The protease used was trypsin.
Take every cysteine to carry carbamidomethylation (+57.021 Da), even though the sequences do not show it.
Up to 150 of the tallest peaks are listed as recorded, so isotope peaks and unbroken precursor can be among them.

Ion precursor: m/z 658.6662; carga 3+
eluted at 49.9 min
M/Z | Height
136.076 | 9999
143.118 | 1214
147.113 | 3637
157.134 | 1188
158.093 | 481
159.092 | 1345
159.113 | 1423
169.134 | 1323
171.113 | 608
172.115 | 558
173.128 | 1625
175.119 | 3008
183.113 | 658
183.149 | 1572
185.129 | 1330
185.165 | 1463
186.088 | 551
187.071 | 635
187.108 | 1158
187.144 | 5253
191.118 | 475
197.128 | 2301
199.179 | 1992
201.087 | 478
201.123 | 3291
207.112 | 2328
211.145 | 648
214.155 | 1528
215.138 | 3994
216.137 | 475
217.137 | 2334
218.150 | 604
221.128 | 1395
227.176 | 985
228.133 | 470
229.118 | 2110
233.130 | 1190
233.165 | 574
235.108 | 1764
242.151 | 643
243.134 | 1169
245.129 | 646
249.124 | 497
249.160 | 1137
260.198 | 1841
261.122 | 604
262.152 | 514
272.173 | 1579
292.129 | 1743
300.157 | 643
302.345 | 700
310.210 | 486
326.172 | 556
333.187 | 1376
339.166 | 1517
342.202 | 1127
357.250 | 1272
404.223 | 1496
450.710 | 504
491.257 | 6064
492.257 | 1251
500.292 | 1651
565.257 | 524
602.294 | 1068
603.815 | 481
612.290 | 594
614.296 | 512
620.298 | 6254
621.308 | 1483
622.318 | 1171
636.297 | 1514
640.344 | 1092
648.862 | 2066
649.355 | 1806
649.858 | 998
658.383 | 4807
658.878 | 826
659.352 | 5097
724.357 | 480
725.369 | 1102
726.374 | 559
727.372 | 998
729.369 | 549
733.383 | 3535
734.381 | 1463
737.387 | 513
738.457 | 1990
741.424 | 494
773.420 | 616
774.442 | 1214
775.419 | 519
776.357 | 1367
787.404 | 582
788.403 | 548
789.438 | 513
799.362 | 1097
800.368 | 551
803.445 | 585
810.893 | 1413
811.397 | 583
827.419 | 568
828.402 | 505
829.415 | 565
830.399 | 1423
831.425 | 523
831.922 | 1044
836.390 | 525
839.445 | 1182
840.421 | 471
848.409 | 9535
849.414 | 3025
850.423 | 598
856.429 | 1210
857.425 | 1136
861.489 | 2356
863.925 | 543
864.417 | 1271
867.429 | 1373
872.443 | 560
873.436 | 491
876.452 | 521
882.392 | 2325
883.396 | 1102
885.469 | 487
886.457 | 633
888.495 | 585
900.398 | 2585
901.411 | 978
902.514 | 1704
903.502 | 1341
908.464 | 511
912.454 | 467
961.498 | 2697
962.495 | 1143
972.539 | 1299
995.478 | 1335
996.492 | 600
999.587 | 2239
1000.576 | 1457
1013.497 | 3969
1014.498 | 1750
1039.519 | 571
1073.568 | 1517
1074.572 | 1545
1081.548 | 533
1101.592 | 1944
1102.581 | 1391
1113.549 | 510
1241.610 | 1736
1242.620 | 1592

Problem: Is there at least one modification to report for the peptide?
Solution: No, nothing to report.

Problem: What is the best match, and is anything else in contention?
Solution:
#1 SKGEYAYTLIDLESAASR (99%)

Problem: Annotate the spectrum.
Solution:
136.076 immonium Y
158.093 y1-NH3
175.119 y1
216.137 b2
245.129 y2-NH3
262.152 y2
333.187 y3
342.202 internal LID
404.223 y4
450.710 b8 2+
491.257 y5
492.257 y5 M+1
565.257 b5
602.294 y6-H2O
612.290 b11-H2O 2+
620.298 y6
636.297 b6
733.383 y7
734.381 y7 M+1
799.362 b7
800.368 b7 M+1
830.399 y8-H2O
848.409 y8
849.414 y8 M+1
850.423 y8 M+2
882.392 b8-H2O
883.396 b8-H2O M+1
900.398 b8
961.498 y9
962.495 y9 M+1
995.478 b9-H2O
1013.497 b9
1014.498 b9 M+1
1074.572 y10
1241.610 b11
1242.620 b11 M+1

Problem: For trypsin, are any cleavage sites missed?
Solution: 1: after K2.